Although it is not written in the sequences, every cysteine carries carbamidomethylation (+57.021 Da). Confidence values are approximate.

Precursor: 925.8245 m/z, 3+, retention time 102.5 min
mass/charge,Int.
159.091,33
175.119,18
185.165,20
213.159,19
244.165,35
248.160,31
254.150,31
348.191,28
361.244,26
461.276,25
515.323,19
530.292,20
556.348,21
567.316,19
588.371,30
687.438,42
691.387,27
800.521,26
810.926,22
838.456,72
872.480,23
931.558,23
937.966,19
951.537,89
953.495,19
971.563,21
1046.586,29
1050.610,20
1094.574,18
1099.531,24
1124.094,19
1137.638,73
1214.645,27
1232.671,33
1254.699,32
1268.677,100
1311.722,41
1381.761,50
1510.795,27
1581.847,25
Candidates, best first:
1. LVSFLLLDPTSDGGQWDMLVNLITK (fairly high, 90%)
Elemental formula: C127H203N29O38S; Intensity explained: 32%; Protein: Bleomycin hydrolase (Dmel\CG1440, X2JEJ0); Neutral mass: 2774.452 Da
Peak labels: 159.091 (imm. W), 185.165 (a2), 213.159 (b2), 248.160 (y2), 348.191 (int. SFL), 361.244 (y3), 461.276 (int. SFLL), 588.371 (y5), 687.438 (y6), 800.521 (y7), 931.558 (y8), 937.966 (y17^2), 1046.586 (y9), 1214.645 (y10-H2O), 1232.671 (y10)

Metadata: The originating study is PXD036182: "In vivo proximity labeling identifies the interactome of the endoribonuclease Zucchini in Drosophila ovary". Sample species: Drosophila melanogaster. Recorded for this sample: material: ovary; genotype: transgenic Zucchini-TurboID; treatment: bait: Zucchini-TurboID; extract: streptavidin-enriched biotinylated peptides. Digestion enzyme: trypsin. Spectra from Orbitrap Eclipse, fragmentation method HCD.